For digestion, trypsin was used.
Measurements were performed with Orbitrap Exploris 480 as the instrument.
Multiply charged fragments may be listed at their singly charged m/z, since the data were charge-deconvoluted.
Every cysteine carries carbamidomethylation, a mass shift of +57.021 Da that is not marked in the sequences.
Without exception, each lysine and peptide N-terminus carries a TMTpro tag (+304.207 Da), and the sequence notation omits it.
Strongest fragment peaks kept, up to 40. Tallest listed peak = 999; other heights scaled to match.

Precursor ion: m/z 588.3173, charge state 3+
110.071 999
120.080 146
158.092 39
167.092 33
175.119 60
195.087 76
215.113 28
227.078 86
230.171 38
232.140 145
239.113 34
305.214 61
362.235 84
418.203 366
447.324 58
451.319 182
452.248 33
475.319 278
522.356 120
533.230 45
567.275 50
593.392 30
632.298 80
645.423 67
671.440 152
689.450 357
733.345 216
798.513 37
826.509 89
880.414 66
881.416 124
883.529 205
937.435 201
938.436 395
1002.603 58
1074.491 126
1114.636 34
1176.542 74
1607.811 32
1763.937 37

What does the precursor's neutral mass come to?
Mass (neutral) 1761.930 Da, computed as (m/z − 1.00728) × 3.

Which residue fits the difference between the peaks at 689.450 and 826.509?
The spacing comes out at 137.059. That corresponds to histidine (H), residue mass 137.059.

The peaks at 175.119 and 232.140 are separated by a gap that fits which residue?
The gap is 57.021, which matches glycine (G), residue mass 57.021.

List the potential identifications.
  GLLTHGFTVDGEGR: firm, 99%

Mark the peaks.
y1 +R (175.12) | y2 +G (232.14) | y4 +GE (418.20) | y5 +D (533.23) | y6 +V (632.30) | y7 +T (733.35) | y8 +F (880.41) | y9 +G (937.44) | y10 +H (1074.49) | b1 +G (362.24) | b2 +L (475.32) | b4 +LT (689.45) | b5 +H (826.51) | b6 +G (883.53) | y1-NH3 (158.09) | y2-NH3 (215.11) | b4-H2O (671.44) | a2 (447.32) | a5 (798.51) | int. HG-CO (167.09) | int. HG (195.09) | int. TH (239.11) | imm(H) (110.07) | imm(F) (120.08) | tag ion (305.21)

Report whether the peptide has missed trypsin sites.
No missed sites.

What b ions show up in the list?
b1, b2, b4, b5 and b6.

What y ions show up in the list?
y1, y2, y4, y5, y6, y7, y8, y9 and y10.